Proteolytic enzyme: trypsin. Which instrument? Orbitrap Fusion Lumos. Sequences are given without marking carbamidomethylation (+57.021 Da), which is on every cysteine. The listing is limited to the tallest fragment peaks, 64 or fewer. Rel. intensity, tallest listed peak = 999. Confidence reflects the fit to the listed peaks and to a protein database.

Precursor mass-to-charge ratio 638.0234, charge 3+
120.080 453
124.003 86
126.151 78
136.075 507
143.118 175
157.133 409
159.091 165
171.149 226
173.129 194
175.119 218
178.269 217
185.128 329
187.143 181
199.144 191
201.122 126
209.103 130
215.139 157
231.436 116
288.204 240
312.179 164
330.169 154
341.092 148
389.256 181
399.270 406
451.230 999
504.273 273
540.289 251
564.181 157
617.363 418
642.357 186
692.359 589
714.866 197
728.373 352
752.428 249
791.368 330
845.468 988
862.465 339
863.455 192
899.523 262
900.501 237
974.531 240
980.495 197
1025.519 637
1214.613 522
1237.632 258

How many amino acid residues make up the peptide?
Its length is 17 residues.

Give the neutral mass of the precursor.
1911.048 Da. Working: subtract the proton mass 1.00728 from the m/z, then multiply by 3.

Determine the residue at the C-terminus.
It is arginine (R).

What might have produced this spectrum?
ALVSITLDEAFVIHDLR
Match confidence: almost certain

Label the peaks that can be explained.
175.12 y1 +R | 288.20 y2 +L | 540.29 y4 +HD | 752.43 y6 +VI | 899.52 y7 +F | 1214.61 y10 +DEA | 714.87 y12^2+ +TL | 185.13 b2 +AL | 157.13 a2 | 120.08 immonium F

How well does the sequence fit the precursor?
Compared with the calculated m/z (638.0228), the error amounts to +0.9 ppm.

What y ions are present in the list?
y1, y2, y4, y6, y7, y10 and y12.